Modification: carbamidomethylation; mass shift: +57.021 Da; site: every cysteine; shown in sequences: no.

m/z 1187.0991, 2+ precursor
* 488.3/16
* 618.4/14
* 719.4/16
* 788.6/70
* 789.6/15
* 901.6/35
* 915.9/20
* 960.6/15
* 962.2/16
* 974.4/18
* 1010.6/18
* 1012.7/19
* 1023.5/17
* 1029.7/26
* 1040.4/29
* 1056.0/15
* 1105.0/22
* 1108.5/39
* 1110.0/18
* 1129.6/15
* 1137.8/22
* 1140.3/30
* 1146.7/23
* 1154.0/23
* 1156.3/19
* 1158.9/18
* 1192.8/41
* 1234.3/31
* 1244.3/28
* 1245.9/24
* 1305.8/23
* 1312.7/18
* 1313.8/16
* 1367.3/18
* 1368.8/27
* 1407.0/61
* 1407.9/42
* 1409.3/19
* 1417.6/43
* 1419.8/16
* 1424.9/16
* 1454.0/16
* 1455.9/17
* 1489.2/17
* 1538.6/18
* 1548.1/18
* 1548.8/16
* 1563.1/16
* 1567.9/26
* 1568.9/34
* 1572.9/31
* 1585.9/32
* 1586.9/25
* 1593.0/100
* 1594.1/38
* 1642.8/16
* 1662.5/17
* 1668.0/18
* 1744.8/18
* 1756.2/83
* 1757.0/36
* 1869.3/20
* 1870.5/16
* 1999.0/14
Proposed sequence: NFNEIYGETIYQIGLTGLEAK (0.99)
Modified residues: none
Formula: C108H165N25O35
Explained intensity: 44%
Backbone bonds with an ion: 9 of 20
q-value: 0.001
Species: Mesomycoplasma hyopneumoniae
Observed mass: 2372.184 Da
Fragment assignments:
mz,ion
488.3,b4-NH3+
618.4,b5+ or y6+
788.6,y8+
789.6,y8+ isotope
901.6,y9+
1012.7,y10-NH3+
1029.7,y10+
1192.8,y11+
1305.8,y12+
1407.0,y13+
1407.9,y13+ isotope
1567.9,b13-H2O+
1585.9,b13+
1586.9,b13+ isotope
1593.0,y15+
1594.1,y15+ isotope
1642.8,b14+
1756.2,y16+
1757.0,y16+ isotope

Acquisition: The study covers Mesomycoplasma hyopneumoniae 232 and Mycoplasma feriruminatoris. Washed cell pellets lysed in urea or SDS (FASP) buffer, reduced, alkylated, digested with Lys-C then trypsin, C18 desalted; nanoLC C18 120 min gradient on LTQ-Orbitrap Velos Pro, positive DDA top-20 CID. Experimental condition: strain: 232; material: cells; medium: Hayflick medium without glucose with 0.5% sodium pyruvate; time: 48 h growth. The peptides come from proteins digested with trypsin. The fragmentation method was CID, and the measurements were made on LTQ Orbitrap Velos. Fragments were measured at unit resolution, so match them within 0.5 m/z.